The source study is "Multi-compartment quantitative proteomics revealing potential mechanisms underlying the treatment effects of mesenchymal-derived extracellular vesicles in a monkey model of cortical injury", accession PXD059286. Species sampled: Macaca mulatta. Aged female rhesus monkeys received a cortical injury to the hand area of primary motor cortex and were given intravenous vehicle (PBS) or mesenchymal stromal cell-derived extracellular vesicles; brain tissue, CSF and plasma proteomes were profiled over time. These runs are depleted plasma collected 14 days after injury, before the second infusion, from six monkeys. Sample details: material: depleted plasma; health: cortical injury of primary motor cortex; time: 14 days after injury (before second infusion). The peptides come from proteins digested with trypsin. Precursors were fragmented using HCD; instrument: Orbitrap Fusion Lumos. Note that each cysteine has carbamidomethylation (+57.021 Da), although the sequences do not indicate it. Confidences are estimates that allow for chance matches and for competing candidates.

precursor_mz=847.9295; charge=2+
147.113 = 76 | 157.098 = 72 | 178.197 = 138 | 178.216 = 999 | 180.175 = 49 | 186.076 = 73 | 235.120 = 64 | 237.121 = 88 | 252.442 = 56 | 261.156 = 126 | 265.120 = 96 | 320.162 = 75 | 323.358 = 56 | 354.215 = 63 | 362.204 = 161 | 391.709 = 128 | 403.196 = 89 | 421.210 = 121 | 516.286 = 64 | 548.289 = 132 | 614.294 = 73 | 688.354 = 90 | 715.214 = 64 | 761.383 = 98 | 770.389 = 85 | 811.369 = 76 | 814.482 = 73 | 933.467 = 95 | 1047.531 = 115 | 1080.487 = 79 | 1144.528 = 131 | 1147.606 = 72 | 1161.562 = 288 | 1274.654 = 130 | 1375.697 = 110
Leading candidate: GVYTLNNEKQWTNK
Confidence in the match: very high, 99%
Modifications: none | Mass error: +1.2 ppm | Bond coverage: 9 of 13 | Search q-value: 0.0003 | Cleavage: one end was not made by the enzyme | Stretches of unproven order: G1-V2, N7-Q10
Labelled peaks:
147.113 = 76 y1 | 157.098 = 72 b2 | 178.197 = 138 ? | 178.216 = 999 ? | 180.175 = 49 ? | 186.076 = 73 ? | 235.120 = 64 ? | 237.121 = 88 ? | 252.442 = 56 ? | 261.156 = 126 y2 | 265.120 = 96 internal YT | 320.162 = 75 b3 | 323.358 = 56 ? | 354.215 = 63 ? | 362.204 = 161 y3 | 391.709 = 128 ? | 403.196 = 89 b4-18 | 421.210 = 121 b4 | 516.286 = 64 b5-18 | 548.289 = 132 y4 | 614.294 = 73 ? | 688.354 = 90 y11^2 | 715.214 = 64 ? | 761.383 = 98 ? | 770.389 = 85 ? | 811.369 = 76 ? | 814.482 = 73 ? | 933.467 = 95 ? | 1047.531 = 115 y8 | 1080.487 = 79 ? | 1144.528 = 131 ? | 1147.606 = 72 ? | 1161.562 = 288 y9 | 1274.654 = 130 y10 | 1375.697 = 110 y11